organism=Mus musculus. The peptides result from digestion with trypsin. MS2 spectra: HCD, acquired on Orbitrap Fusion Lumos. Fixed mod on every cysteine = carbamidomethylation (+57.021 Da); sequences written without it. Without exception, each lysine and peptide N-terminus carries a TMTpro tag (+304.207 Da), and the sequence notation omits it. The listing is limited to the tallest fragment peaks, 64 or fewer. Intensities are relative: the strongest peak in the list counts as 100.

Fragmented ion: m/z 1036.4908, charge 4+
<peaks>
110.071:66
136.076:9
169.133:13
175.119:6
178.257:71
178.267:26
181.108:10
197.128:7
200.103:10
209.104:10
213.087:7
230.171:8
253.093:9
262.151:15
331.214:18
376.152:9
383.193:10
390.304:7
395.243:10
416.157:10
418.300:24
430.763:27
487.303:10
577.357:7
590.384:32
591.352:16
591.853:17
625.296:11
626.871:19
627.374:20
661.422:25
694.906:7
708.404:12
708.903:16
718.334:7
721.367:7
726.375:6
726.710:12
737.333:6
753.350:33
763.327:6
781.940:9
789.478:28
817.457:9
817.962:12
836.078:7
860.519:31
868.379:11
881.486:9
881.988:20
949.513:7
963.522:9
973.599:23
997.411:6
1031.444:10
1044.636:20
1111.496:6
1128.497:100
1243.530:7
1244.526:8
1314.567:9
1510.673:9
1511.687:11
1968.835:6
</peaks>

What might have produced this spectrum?
- ITAAQALAHAYFAQYHDPDDEPVADPYDQSFESR, 99%

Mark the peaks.
110.071 imm. H | 136.076 imm. Y | 169.133 int PV-CO | 175.119 y1 | 181.108 int AH-CO | 197.128 int PV | 200.103 int AQ | 209.104 int AH | 213.087 int DP | 253.093 int HD | 262.151 y2 | 376.152 int DPY | 383.193 int PVAD | 390.304 a1 | 416.157 int YHD | 418.300 b1 | 590.384 b3 | 591.352 b9++ | 591.853 b9++ isotope | 625.296 y5 | 626.871 b10++ | 627.374 b10++ isotope | 661.422 b4 | 708.404 b11++ | 708.903 b11++ isotope | 726.375 b17+++ | 726.710 b17+++ isotope | 753.350 y6 | 781.940 b12++ | 789.478 b5 | 817.457 b13++ | 817.962 b13++ isotope | 860.519 b6 | 868.379 y7 | 881.486 b14++ | 881.988 b14++ isotope | 973.599 b7 | 1031.444 y8 | 1044.636 b8 | 1128.497 y9 | 1243.530 y10 | 1244.526 y10 isotope | 1314.567 y11 | 1510.673 y13 | 1511.687 y13 isotope

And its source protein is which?
Mitogen-activated protein kinase 14 (Mapk14, P47811), residues 297 to 330.

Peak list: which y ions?
y1, y2, y5, y6, y7, y8, y9, y10, y11 and y13.